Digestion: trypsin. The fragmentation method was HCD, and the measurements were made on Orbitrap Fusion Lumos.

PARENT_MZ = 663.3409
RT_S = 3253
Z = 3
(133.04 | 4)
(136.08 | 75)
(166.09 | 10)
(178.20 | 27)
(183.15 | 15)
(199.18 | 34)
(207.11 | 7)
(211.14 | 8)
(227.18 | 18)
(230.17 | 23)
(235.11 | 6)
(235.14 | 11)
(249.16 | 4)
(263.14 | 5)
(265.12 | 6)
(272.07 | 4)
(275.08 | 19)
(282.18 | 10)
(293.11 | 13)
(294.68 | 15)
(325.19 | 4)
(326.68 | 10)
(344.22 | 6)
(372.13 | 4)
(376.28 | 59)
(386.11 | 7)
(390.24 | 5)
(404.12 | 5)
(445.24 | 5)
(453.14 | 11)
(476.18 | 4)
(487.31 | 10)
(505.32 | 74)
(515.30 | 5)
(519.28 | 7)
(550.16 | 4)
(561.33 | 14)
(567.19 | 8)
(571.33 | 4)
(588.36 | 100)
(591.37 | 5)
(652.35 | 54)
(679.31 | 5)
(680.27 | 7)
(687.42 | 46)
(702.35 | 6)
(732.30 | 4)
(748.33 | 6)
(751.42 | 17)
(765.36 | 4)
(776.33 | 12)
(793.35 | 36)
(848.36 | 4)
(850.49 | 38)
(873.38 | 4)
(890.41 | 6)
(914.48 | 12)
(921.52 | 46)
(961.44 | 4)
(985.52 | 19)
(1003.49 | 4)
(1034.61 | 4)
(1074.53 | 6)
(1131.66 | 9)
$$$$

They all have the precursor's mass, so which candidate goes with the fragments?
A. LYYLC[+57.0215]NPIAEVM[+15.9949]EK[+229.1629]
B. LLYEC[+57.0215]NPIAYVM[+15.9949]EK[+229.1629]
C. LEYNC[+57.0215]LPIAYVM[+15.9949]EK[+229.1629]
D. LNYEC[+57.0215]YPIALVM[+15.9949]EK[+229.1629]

The answer is LLYEC[+57.0215]NPIAYVM[+15.9949]EK[+229.1629], option B.

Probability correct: 99%
Fragment assignments:
  588.36 y3-CH4SO
  136.08 Imm-Y
  505.32 y2
  376.28 y1
  652.35 y3
  921.52 y6-CH4SO
  687.42 y4-CH4SO
  850.49 y5-CH4SO
  793.35 b6
  199.18 a2
  230.17 cleaved tag
  985.52 y6
  275.08 internal-C[+57.0215]N
  227.18 b2
  751.42 y4
  183.15 internal-PI-CO
  294.68 y3-CH4SO++
  293.11 internal-YE
  776.33 b6-NH3
  914.48 y5
  235.14 internal-YV-CO
  453.14 internal-YEC[+57.0215]
  326.68 y3++
  282.18 internal-PIA
  487.31 y2-H2O
  1131.66 y8-CH4SO
  567.19 internal-YEC[+57.0215]N
  211.14 internal-PI
  207.11 internal-AY-CO
  519.28 b4
  386.11 internal-EC[+57.0215]N-H2O
  265.12 internal-YE-CO
  890.41 b7
  235.11 internal-AY
  1074.53 b9
  263.14 internal-YV
  445.24 internal-PIAY
  390.24 b3
  679.31 b5
  404.12 internal-EC[+57.0215]N
  1034.61 y7-CH4SO
  765.36 a6
  133.04 Imm-C(cam)
  372.13 internal-C[+57.0215]NP
  1003.49 b8
  873.38 b7-NH3
  325.19 internal-NPI